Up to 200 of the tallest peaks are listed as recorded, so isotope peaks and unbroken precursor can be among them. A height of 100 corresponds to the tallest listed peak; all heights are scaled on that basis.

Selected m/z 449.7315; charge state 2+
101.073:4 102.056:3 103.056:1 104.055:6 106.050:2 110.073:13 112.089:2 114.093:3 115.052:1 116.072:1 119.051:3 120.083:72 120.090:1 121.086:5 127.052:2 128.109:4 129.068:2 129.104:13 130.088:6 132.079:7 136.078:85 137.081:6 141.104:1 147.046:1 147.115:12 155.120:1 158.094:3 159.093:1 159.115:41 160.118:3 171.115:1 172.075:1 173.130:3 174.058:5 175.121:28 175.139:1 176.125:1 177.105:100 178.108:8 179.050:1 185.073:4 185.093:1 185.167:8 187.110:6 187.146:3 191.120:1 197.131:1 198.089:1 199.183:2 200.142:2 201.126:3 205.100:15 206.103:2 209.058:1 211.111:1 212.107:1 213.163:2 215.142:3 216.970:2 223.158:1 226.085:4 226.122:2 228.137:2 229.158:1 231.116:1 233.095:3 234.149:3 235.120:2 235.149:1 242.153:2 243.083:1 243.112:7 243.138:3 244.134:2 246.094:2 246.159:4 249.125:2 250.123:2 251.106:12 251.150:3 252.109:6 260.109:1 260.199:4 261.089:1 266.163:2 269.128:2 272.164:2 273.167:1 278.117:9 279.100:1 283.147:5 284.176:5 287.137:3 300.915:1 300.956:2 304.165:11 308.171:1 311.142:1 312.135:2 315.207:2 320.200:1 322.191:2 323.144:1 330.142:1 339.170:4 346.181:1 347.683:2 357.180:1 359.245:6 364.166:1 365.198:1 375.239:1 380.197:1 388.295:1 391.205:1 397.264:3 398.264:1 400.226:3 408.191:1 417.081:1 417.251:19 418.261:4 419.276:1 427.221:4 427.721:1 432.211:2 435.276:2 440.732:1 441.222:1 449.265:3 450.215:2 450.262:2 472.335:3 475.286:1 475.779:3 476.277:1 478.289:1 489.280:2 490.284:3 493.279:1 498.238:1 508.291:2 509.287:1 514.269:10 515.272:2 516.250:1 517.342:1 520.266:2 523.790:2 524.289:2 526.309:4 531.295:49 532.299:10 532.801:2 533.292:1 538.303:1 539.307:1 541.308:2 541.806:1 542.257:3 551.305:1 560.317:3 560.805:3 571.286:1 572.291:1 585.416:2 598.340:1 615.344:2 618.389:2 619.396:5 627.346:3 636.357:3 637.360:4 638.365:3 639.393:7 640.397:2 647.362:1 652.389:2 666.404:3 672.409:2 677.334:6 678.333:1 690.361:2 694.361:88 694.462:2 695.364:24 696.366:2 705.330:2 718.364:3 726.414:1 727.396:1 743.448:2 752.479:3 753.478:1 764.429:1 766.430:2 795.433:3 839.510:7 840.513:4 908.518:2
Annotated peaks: y1 (175.121); y2 (304.165); y3 (417.251); y4 (531.295); y5 (694.361); y5(2+) (347.683); b2 (205.100); y1-NH3 (158.094); y2-NH3 (287.137); y3-NH3 (400.226); y4-NH3 (514.269); y5-NH3 (677.334); y5-NH3(2+) (339.170); a2 (177.105); internal NL-CO (200.142); internal LE-CO (215.142); internal NL (228.137); internal LE (243.138); internal YN-CO (250.123); internal YN (278.117); internal FY-CO (283.147); internal FY (311.142); internal NLE (357.180); internal YNL (391.205); imm. E (102.056); imm. R-NH3 (112.089); imm. F (120.083); imm. Y (136.078); imm. F M+1 (121.086); imm. Y M+1 (137.081); y1 M+1 (176.125); a2 M+1 (178.108); b2 M+1 (206.103); y4-NH3 M+1 (515.272); y4 M+1 (532.299); y5-NH3 M+1 (678.333); y5 M+1 (695.364); y5 M+2 (696.366)
Proposed peptides:
1. GFYNLER [0.95]
Modifications: none; Calculated monoisotopic mass: 897.4345 Da; Bonds covered: 5 of 6; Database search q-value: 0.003; Residues the ladder does not order: G1-F2

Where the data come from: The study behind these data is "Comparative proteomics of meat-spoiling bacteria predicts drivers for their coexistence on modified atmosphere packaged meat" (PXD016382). Sample conditions: material: bacterial cells; medium: meat simulation medium; time: exponential growth phase. Protein digestion was performed with trypsin. Spectra were acquired by HCD fragmentation; the instrument was Q Exactive HF-X.